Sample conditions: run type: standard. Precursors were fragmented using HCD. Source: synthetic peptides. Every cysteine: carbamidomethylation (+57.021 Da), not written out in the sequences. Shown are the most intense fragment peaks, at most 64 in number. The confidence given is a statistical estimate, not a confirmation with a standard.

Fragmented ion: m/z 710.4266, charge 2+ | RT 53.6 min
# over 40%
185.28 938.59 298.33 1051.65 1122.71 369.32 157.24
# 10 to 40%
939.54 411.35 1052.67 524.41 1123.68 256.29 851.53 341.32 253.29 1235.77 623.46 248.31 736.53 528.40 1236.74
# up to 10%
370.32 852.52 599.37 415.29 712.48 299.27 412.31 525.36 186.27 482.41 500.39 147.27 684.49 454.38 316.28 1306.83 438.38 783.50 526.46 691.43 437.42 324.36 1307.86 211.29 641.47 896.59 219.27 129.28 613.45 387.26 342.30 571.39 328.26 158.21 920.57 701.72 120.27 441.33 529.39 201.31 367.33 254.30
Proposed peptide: IALALSDLVIYTK
Estimated confidence: uncertain, 60%
Assigned peaks: no ion series assigned